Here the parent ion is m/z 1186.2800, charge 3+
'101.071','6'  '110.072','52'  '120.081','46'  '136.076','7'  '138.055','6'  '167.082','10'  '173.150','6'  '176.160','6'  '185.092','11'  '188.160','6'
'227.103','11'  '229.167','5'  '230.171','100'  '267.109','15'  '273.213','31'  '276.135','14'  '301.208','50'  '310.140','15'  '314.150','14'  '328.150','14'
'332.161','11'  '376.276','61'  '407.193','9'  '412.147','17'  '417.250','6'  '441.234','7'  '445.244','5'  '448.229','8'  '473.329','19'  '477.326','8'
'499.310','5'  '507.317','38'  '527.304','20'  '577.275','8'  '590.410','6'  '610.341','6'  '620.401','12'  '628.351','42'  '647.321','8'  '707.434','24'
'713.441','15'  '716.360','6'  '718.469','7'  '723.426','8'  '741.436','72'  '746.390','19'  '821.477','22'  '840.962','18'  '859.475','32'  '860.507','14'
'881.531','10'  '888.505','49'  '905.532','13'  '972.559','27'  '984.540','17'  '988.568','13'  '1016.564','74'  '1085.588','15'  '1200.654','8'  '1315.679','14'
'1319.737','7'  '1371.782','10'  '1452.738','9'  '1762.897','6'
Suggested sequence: (+229.16)-DSNTVLLPSNPSDVTSM(+15.99)VAQAM(+15.99)GVYGALTK(+229.16) (confidence 90%)
PTMs: a TMT 6/10/11-plex tag on the N-terminus, oxidation on M17, oxidation on M22 and a TMT 6/10/11-plex tag on K30
Elemental formula: C147[13C]8H256N36[15N]2O52S2
Bonds covered: 10 of 29
Neutral mass: 3555.818 Da
Residues whose order the peaks leave open: D1-T4, P8-Q20, A21-V24, G26-A27
Explained peaks: 101.071 is Imm-Q, 136.076 is Imm-Y, 230.171 is whole tag, 376.276 is y1, 477.326 is y2, 590.410 is y3, 628.351 is y10(2+), 647.321 is b4, 718.469 is y5, 746.390 is b5, 859.475 is b6, 881.531 is y6, 972.559 is b7

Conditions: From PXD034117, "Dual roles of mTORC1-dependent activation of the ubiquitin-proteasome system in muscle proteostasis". Organism(s): Mus musculus. Experimental condition: material: skeletal muscle. The sample was digested using trypsin. The instrument used was Q Exactive HF.